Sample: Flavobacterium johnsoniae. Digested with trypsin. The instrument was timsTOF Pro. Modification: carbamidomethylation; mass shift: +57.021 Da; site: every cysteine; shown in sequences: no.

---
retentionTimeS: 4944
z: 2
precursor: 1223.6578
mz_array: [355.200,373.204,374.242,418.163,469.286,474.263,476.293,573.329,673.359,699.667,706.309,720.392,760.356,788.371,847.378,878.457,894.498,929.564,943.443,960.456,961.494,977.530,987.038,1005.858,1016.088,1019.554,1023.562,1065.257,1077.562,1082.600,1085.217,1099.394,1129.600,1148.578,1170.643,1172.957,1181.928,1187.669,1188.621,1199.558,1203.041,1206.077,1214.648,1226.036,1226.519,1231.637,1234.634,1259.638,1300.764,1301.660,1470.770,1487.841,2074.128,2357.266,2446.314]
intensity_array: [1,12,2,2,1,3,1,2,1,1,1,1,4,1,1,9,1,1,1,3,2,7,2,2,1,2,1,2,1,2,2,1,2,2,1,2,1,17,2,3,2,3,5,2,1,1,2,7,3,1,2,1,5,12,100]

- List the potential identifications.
  TADEKNTSLSVLPIVGTFVTPSVA
Probability: 0.99

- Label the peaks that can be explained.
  [(373.204, "y(4)"), (474.263, "y(5)"), (573.329, "y(6)"), (720.392, "y(7)"), (878.457, "y(9)"), (977.530, "y(10)"), (1187.669, "y(12)"), (1300.764, "y(13)"), (760.356, "b(7)"), (847.378, "b(8)"), (960.456, "b(9)"), (1259.638, "b(12)"), (987.038, "b(19)(2+)"), (2074.128, "b(20)"), (1129.600, "b(22)(2+)"), (2357.266, "b(23)"), (355.200, "y(4)-H2O"), (943.443, "b(9)-NH3"), (1077.562, "b(21)-NH3(2+)"), (1170.643, "b(23)-NH3(2+)"), (1214.648, "precursor-H2O(2+)"), (2446.314, "precursor")]

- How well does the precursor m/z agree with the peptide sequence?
  Taking 1223.6574 as the calculated m/z, the error equals +0.3 ppm.

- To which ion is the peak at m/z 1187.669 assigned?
  The signal at m/z 1187.669 is annotated y(12): the last 12 residues (PIVGTFVTPSVA), charge 1+.